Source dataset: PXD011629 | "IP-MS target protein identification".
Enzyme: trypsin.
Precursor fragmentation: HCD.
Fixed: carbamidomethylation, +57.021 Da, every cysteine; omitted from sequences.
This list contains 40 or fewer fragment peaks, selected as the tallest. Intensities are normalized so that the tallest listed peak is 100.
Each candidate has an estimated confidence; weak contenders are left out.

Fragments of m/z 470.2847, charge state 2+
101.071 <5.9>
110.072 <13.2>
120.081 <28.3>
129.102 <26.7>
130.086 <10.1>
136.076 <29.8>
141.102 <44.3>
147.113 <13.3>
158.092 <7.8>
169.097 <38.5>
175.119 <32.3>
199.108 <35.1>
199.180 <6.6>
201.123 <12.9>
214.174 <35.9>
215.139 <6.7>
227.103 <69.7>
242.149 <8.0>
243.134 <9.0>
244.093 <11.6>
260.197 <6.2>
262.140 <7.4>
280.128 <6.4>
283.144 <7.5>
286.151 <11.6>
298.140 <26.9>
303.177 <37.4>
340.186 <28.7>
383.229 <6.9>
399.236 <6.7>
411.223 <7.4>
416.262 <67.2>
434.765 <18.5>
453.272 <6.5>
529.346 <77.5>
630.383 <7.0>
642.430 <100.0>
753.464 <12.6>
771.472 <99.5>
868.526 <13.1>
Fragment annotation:
* 175.119 = y1 +R
* 303.177 = y3 +GA
* 416.262 = y4 +L
* 529.346 = y5 +L
* 642.430 = y6 +L
* 771.472 = y7 +E
* 868.526 = y8 +P
* 434.765 = y8²⁺
* 169.097 = b2 +AP
* 298.140 = b3 +E
* 411.223 = b4 +L
* 158.092 = y1-NH3
* 286.151 = y3-NH3
* 399.236 = y4-NH3
* 753.464 = y7-H2O
* 280.128 = b3-H2O
* 141.102 = a2
* 383.229 = a4
* 199.108 = int PE-CO
* 215.139 = int EL-CO
* 227.103 = int PE
* 242.149 = int LGA
* 243.134 = int EL
* 340.186 = int PEL
* 453.272 = int PELL
Candidate: APELLLGAR
Confidence in the match: 0.80
Not ruled out: APEILLGAR [0.15]
Leucine and isoleucine cannot be told apart here.
Precursor neutral mass: 938.555 Da